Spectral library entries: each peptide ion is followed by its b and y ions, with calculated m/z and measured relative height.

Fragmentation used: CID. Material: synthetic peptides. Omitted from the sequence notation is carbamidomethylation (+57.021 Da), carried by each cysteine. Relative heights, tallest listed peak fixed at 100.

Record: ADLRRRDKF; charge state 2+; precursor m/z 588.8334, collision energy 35
- [187.071]=1 <b2>
- [294.181]=2 <y2>
- [300.155]=3 <b3>
- [384.733]=8 <b6^2+>
- [409.208]=1 <y3>
- [439.259]=1 <y6^2+>
- [442.246]=14 <b7^2+>
- [456.257]=1 <b4>
- [495.801]=100 <y7^2+>
- [553.315]=5 <y8^2+>
- [565.309]=6 <y4>
- [612.358]=5 <b5>
- [768.459]=3 <b6>
- [883.486]=2 <b7>
- [990.596]=1 <y7>

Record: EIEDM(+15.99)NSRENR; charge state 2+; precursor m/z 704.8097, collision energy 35
- [243.134]=8 <b2>
- [289.162]=24 <y2>
- [331.172]=2 <y5^2+>
- [372.177]=26 <b3>
- [388.194]=1 <y6^2+>
- [418.204]=7 <y3>
- [461.712]=100 <y7^2+>
- [487.203]=18 <b4>
- [519.225]=30 <y8^2+>
- [574.306]=37 <y4>
- [583.746]=23 <y9^2+>
- [634.239]=10 <b5>
- [640.288]=51 <y10^2+>
- [661.338]=37 <y5>
- [748.282]=8 <b6>
- [775.381]=6 <y6>
- [835.314]=2 <b7>
- [922.416]=8 <y7>
- [991.415]=3 <b8>
- [1037.443]=8 <y8>
- [1120.458]=27 <b9>
- [1166.485]=1 <y9>
- [1234.500]=26 <b10>
- [1279.570]=12 <y10>

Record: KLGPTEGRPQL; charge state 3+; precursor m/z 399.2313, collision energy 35
- [132.102]=12 <y1>
- [150.108]=1 <b3^2+>
- [242.186]=7 <b2>
- [249.158]=9 <b5^2+>
- [257.161]=1 <y4^2+>
- [260.160]=1 <y2>
- [285.672]=7 <y5^2+>
- [299.208]=5 <b3>
- [313.679]=19 <b6^2+>
- [342.190]=8 <b7^2+>
- [350.193]=25 <y6^2+>
- [357.213]=11 <y3>
- [400.717]=1 <y7^2+>
- [420.240]=26 <b8^2+>
- [449.243]=1 <y8^2+>
- [468.767]=5 <b9^2+>
- [477.754]=7 <y9^2+>
- [497.308]=15 <b5>
- [513.314]=3 <y4>
- [532.796]=100 <b10^2+>
- [570.336]=41 <y5>
- [626.351]=4 <b6>
- [683.372]=1 <b7>
- [699.378]=9 <y6>
- [800.426]=1 <y7>
- [936.526]=1 <b9>

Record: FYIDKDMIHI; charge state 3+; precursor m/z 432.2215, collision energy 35
- [132.102]=1 <y1>
- [135.084]=1 <y2^2+>
- [191.626]=1 <y3^2+>
- [257.146]=1 <y4^2+>
- [269.161]=1 <y2>
- [311.139]=15 <b2>
- [314.660]=1 <y5^2+>
- [334.176]=1 <b5^2+>
- [378.707]=4 <y6^2+>
- [382.245]=3 <y3>
- [391.690]=1 <b6^2+>
- [436.221]=1 <y7^2+>
- [457.210]=1 <b7^2+>
- [492.763]=100 <y8^2+>
- [513.285]=2 <y4>
- [539.250]=1 <b4>
- [574.294]=25 <y9^2+>
- [582.281]=4 <b9^2+>
- [628.312]=2 <y5>
- [667.345]=1 <b5>
- [756.407]=1 <y6>
- [782.372]=1 <b6>
- [871.434]=1 <y7>
- [913.412]=1 <b7>
- [984.518]=1 <y8>
- [1026.496]=1 <b8>

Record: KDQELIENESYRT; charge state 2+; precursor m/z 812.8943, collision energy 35
- [244.129]=6 <b2>
- [276.167]=3 <y2>
- [364.203]=1 <b6^2+>
- [372.188]=4 <b3>
- [385.177]=1 <y6^2+>
- [428.724]=1 <b7^2+>
- [439.230]=8 <y3>
- [501.230]=5 <b4>
- [506.241]=1 <y8^2+>
- [526.262]=29 <y4>
- [550.267]=1 <b9^2+>
- [593.783]=1 <b10^2+>
- [614.314]=15 <b5>
- [627.304]=1 <y10^2+>
- [655.305]=14 <y5>
- [675.315]=1 <b11^2+>
- [691.333]=2 <y11^2+>
- [727.398]=29 <b6>
- [748.847]=1 <y12^2+>
- [753.365]=60 <b12^2+>
- [769.348]=49 <y6>
- [856.441]=16 <b7>
- [898.390]=100 <y7>
- [970.484]=4 <b8>
- [1011.474]=77 <y8>
- [1099.527]=12 <b9>
- [1124.558]=48 <y9>
- [1186.559]=4 <b10>
- [1253.601]=17 <y10>
- [1349.622]=4 <b11>
- [1381.659]=19 <y11>
- [1496.686]=30 <y12>

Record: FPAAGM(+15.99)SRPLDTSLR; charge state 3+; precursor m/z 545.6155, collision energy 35
- [175.119]=3 <y1>
- [238.645]=1 <y4^2+>
- [245.128]=12 <b2>
- [288.203]=1 <y2>
- [296.158]=1 <y5^2+>
- [316.166]=8 <b3>
- [352.701]=1 <y6^2+>
- [375.235]=1 <y3>
- [387.203]=6 <b4>
- [401.227]=3 <y7^2+>
- [417.700]=5 <b8^2+>
- [444.224]=2 <b5>
- [466.226]=2 <b9^2+>
- [476.283]=17 <y4>
- [479.277]=3 <y8^2+>
- [522.768]=10 <b10^2+>
- [522.793]=10 <y9^2+>
- [580.282]=10 <b11^2+>
- [591.260]=3 <b6>
- [591.310]=3 <y5>
- [596.311]=51 <y10^2+>
- [624.822]=35 <y11^2+>
- [630.806]=2 <b12^2+>
- [674.322]=2 <b13^2+>
- [678.292]=2 <b7>
- [695.859]=100 <y13^2+>
- [704.394]=5 <y6>
- [730.864]=13 <b14^2+>
- [744.385]=30 <y14^2+>
- [801.446]=6 <y7>
- [834.393]=1 <b8>
- [931.445]=1 <b9>
- [1044.580]=1 <y9>
- [1347.636]=1 <b13>

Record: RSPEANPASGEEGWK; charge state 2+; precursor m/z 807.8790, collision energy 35
- [244.140]=4 <b2>
- [333.192]=7 <y2>
- [341.193]=1 <b3>
- [376.688]=1 <b7^2+>
- [390.214]=31 <y3>
- [412.206]=2 <b8^2+>
- [432.198]=1 <y8^2+>
- [455.723]=1 <b9^2+>
- [470.236]=23 <b4>
- [484.233]=3 <b10^2+>
- [519.256]=27 <y4>
- [541.273]=15 <b5>
- [548.755]=2 <b11^2+>
- [573.265]=1 <y11^2+>
- [613.276]=8 <b12^2+>
- [641.787]=9 <b13^2+>
- [648.299]=7 <y5>
- [655.316]=100 <b6>
- [686.312]=3 <y13^2+>
- [705.320]=26 <y6>
- [734.826]=25 <b14^2+>
- [752.369]=10 <b7>
- [792.352]=42 <y7>
- [823.406]=43 <b8>
- [863.389]=6 <y8>
- [910.438]=32 <b9>
- [960.442]=71 <y9>
- [967.459]=12 <b10>
- [1074.485]=13 <y10>
- [1096.502]=71 <b11>
- [1145.522]=24 <y11>
- [1225.544]=71 <b12>
- [1274.565]=1 <y12>
- [1282.566]=63 <b13>
- [1371.618]=19 <y13>
- [1458.650]=12 <y14>
- [1468.645]=47 <b14>

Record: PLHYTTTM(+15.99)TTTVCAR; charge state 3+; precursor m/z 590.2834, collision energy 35
- [175.119]=4 <y1>
- [211.144]=6 <b2>
- [246.156]=7 <y2>
- [253.131]=2 <y4^2+>
- [256.137]=1 <b4^2+>
- [303.655]=3 <y5^2+>
- [348.203]=7 <b3>
- [354.179]=7 <y6^2+>
- [357.184]=5 <b6^2+>
- [404.703]=10 <y7^2+>
- [406.187]=35 <y3>
- [478.220]=17 <y8^2+>
- [481.226]=36 <b8^2+>
- [505.255]=65 <y4>
- [511.266]=15 <b4>
- [531.750]=31 <b9^2+>
- [579.268]=80 <y10^2+>
- [582.274]=55 <b10^2+>
- [606.303]=100 <y5>
- [612.314]=10 <b5>
- [629.792]=7 <y11^2+>
- [632.798]=18 <b11^2+>
- [682.332]=18 <b12^2+>
- [707.350]=41 <y6>
- [711.324]=5 <y12^2+>
- [713.362]=12 <b6>
- [762.347]=6 <b13^2+>
- [779.853]=11 <y13^2+>
- [797.866]=6 <b14^2+>
- [808.398]=34 <y7>
- [814.409]=17 <b7>
- [836.395]=7 <y14^2+>
- [955.434]=5 <y8>
- [961.445]=10 <b8>
- [1062.492]=4 <b9>
- [1163.540]=1 <b10>
- [1264.588]=1 <b11>

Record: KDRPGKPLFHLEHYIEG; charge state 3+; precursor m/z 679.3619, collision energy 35
- [205.082]=1 <y2>
- [244.129]=3 <b2>
- [249.145]=2 <b4^2+>
- [318.166]=3 <y3>
- [374.169]=1 <y6^2+>
- [390.230]=2 <b7^2+>
- [400.230]=3 <b3>
- [446.772]=3 <b8^2+>
- [481.229]=4 <y4>
- [497.283]=2 <b4>
- [499.241]=2 <y8^2+>
- [520.306]=11 <b9^2+>
- [554.305]=4 <b5>
- [572.775]=2 <y9^2+>
- [588.835]=6 <b10^2+>
- [618.288]=8 <y5>
- [629.317]=2 <y10^2+>
- [645.378]=26 <b11^2+>
- [682.399]=1 <b6>
- [709.899]=6 <b12^2+>
- [747.331]=4 <y6>
- [770.401]=4 <y13^2+>
- [778.428]=67 <b13^2+>
- [779.452]=23 <b7>
- [818.928]=2 <y14^2+>
- [859.960]=84 <b14^2+>
- [860.415]=84 <y7>
- [892.536]=2 <b8>
- [896.978]=6 <y15^2+>
- [916.502]=100 <b15^2+>
- [954.492]=11 <y16^2+>
- [981.023]=2 <b16^2+>
- [997.474]=3 <y8>
- [1039.605]=2 <b9>
- [1144.542]=1 <y9>
- [1176.664]=1 <b10>
- [1257.626]=1 <y10>
- [1289.748]=1 <b11>
- [1354.679]=1 <y11>
- [1418.790]=1 <b12>

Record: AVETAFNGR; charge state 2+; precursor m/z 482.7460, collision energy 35
- [171.113]=16 <b2>
- [175.119]=1 <y1>
- [232.140]=7 <y2>
- [247.130]=1 <y4^2+>
- [282.648]=1 <y5^2+>
- [300.155]=11 <b3>
- [333.172]=1 <y6^2+>
- [346.183]=17 <y3>
- [397.693]=35 <y7^2+>
- [401.203]=13 <b4>
- [447.227]=2 <y8^2+>
- [472.240]=38 <b5>
- [493.252]=100 <y4>
- [564.289]=25 <y5>
- [619.309]=8 <b6>
- [665.337]=42 <y6>
- [733.352]=3 <b7>
- [790.373]=1 <b8>
- [794.379]=54 <y7>
- [893.448]=1 <y8>

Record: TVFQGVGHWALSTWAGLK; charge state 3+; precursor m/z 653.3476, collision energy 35
- [194.631]=1 <y4^2+>
- [201.123]=4 <b2>
- [260.197]=1 <y2>
- [317.218]=2 <y3>
- [338.195]=1 <y6^2+>
- [348.192]=2 <b3>
- [381.711]=1 <y7^2+>
- [388.255]=3 <y4>
- [413.714]=1 <b8^2+>
- [438.253]=2 <y8^2+>
- [476.250]=1 <b4>
- [506.754]=3 <b9^2+>
- [533.272]=6 <b5>
- [542.272]=13 <b10^2+>
- [566.811]=1 <y10^2+>
- [574.335]=9 <y5>
- [598.814]=7 <b11^2+>
- [632.340]=3 <b6>
- [635.341]=3 <y11^2+>
- [642.330]=13 <b12^2+>
- [663.851]=6 <y12^2+>
- [675.382]=7 <y6>
- [689.362]=1 <b7>
- [692.854]=1 <b13^2+>
- [713.385]=3 <y13^2+>
- [741.896]=18 <y14^2+>
- [762.414]=14 <y7>
- [785.894]=1 <b14^2+>
- [805.926]=7 <y15^2+>
- [821.412]=3 <b15^2+>
- [826.421]=1 <b8>
- [849.923]=3 <b16^2+>
- [875.499]=10 <y8>
- [879.460]=100 <y16^2+>
- [906.465]=3 <b17^2+>
- [928.994]=1 <y17^2+>
- [946.536]=2 <y9>
- [1012.500]=1 <b9>
- [1083.537]=3 <b10>
- [1132.615]=1 <y10>
- [1196.621]=1 <b11>
- [1283.653]=1 <b12>
- [1326.695]=1 <y12>